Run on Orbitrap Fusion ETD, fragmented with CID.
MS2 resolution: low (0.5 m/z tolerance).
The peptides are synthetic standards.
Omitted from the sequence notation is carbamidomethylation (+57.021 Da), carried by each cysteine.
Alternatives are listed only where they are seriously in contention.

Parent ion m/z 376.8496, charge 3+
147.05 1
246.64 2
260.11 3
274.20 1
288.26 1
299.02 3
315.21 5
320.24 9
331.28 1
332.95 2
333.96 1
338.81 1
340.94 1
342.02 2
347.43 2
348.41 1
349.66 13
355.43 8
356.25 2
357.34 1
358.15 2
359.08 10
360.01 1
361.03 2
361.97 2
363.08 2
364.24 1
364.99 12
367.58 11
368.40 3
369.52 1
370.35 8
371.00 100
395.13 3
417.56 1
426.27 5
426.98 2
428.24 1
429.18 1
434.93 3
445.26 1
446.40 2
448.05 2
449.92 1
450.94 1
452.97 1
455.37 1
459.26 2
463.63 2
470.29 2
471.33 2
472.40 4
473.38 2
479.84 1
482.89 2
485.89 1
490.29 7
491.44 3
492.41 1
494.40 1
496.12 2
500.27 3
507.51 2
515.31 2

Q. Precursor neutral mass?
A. 1127.527 Da; that is (m/z − 1.00728) times 3.

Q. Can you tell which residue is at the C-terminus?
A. That is lysine (K).

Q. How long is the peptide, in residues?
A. Number of residues: 10.

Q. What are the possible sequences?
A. GHEAPM(ox)TEIK (prob. 98%)

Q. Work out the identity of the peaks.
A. y6++ 367.58; y6-H2O++ or y6-NH3++ 359.08; b6++ 320.24; y4+ 490.29; y2+ 260.11; b4+ 395.13; y4+ M+1 491.44